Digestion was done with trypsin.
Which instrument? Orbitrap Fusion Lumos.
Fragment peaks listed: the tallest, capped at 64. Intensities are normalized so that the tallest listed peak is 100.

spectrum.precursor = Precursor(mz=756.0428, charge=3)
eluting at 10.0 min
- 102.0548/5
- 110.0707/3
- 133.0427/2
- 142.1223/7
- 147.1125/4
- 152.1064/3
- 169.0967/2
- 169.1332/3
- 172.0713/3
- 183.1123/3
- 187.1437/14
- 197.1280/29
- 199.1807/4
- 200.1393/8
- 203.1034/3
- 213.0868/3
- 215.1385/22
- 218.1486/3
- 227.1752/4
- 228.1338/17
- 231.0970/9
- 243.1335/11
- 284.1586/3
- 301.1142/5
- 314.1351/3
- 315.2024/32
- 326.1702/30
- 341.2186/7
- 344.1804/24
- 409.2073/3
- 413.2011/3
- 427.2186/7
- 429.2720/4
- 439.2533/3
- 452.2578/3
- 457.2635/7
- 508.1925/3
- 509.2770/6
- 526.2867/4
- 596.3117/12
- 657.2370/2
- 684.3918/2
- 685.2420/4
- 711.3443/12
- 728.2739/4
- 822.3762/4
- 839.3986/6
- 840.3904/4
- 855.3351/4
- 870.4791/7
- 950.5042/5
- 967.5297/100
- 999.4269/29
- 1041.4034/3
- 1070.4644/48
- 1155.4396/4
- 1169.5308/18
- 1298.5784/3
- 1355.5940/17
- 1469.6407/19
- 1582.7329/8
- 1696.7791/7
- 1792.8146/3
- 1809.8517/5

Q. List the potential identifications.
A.
1. LTEILNLNGEVAC(cam)QDSGHPAK (confident)

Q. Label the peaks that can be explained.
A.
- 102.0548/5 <imm. E>
- 110.0707/3 <imm. H>
- 133.0427/2 <imm. C(cam)>
- 142.1223/7 <?>
- 147.1125/4 <y1>
- 152.1064/3 <?>
- 169.0967/2 <PA internal>
- 169.1332/3 <?>
- 172.0713/3 <NG internal>
- 183.1123/3 <?>
- 187.1437/14 <a2>
- 197.1280/29 <b2-H2O>
- 199.1807/4 <IL-CO internal>
- 200.1393/8 <y2-H2O>
- 203.1034/3 <TE-CO internal>
- 213.0868/3 <TE-H2O internal>
- 215.1385/22 <b2>
- 218.1486/3 <y2>
- 227.1752/4 <IL internal>
- 228.1338/17 <LN internal>
- 231.0970/9 <TE internal>
- 243.1335/11 <EI internal>
- 284.1586/3 <?>
- 301.1142/5 <NGE internal>
- 314.1351/3 <?>
- 315.2024/32 <y3>
- 326.1702/30 <b3-H2O>
- 341.2186/7 <ILN internal>
- 344.1804/24 <b3>
- 409.2073/3 <?>
- 413.2011/3 <?>
- 427.2186/7 <?>
- 429.2720/4 <a4>
- 439.2533/3 <b4-H2O>
- 452.2578/3 <y4>
- 457.2635/7 <b4>
- 508.1925/3 <?>
- 509.2770/6 <y5>
- 526.2867/4 <?>
- 596.3117/12 <y6>
- 657.2370/2 <?>
- 684.3918/2 <b6>
- 685.2420/4 <?>
- 711.3443/12 <y7>
- 728.2739/4 <?>
- 822.3762/4 <y8-NH3>
- 839.3986/6 <y8>
- 840.3904/4 <?>
- 855.3351/4 <?>
- 870.4791/7 <?>
- 950.5042/5 <?>
- 967.5297/100 <?>
- 999.4269/29 <y9>
- 1041.4034/3 <?>
- 1070.4644/48 <y10>
- 1155.4396/4 <?>
- 1169.5308/18 <y11>
- 1298.5784/3 <y12>
- 1355.5940/17 <y13>
- 1469.6407/19 <y14>
- 1582.7329/8 <y15>
- 1696.7791/7 <y16>
- 1792.8146/3 <y17-NH3>
- 1809.8517/5 <y17>